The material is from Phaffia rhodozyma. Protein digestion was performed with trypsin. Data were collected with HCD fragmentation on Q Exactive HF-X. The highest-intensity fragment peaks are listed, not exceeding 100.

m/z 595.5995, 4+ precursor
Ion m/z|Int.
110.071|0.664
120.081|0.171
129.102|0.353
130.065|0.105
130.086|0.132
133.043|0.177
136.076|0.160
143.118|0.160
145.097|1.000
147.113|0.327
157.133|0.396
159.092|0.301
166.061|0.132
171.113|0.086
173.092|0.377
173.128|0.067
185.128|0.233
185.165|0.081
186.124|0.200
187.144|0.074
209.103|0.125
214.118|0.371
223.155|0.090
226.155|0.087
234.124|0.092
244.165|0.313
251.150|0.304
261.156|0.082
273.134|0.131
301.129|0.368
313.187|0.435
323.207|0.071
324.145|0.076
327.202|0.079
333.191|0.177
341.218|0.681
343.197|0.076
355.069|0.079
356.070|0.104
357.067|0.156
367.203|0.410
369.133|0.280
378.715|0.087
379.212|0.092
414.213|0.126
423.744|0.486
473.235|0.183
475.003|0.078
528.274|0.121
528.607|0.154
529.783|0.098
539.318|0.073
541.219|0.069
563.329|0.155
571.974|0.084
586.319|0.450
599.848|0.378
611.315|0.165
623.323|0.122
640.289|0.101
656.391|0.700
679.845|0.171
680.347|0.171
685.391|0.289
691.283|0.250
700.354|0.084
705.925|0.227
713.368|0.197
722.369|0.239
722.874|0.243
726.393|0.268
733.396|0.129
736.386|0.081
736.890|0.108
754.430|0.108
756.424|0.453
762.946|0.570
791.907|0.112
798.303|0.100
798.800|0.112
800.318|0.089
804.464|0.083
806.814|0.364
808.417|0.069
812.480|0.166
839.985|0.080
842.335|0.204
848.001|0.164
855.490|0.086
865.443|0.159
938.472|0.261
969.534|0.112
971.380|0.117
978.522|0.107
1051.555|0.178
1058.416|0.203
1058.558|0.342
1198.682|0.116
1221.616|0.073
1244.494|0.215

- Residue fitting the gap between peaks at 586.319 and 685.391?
  The gap comes to 99.072. The residue that fits is valine (V), residue mass 99.068.

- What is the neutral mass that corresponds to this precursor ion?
  2378.369 Da, the result of (m/z minus 1.00728) times 4.

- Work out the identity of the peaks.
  {"y1": 147.113, "y4(2+)": 244.165, "y9": 1198.682, "y9(2+)": 599.848, "y10(2+)": 656.391, "y11(2+)": 705.925, "y12(2+)": 762.946, "y13(2+)": 812.480, "y14(2+)": 848.001, "b5": 473.235, "b6": 586.319, "b7": 685.391, "b7(2+)": 343.197, "b8": 756.424, "b8(2+)": 378.715, "b9": 855.490, "b10": 969.534, "y1-18": 129.102, "y1-17": 130.086, "y12-17(2+)": 754.430, "internal NVI": 327.202}

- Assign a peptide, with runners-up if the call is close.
  KASGEIVAVNVISEK[+114.0429]RPLQVK, very likely, 95%; or KASGEIVAVNVISEKRPLQVK[+114.0429], long shot, 5%
Probably mixed in: ALQIHYPDIHGPTPPK/3 at m/z 595.32, with b2 185.128, b3 313.187, y3 341.218, y5 539.318, b5 563.329, b6 726.393, y7 733.396, b8 938.472, b9 1051.555, y10 1058.558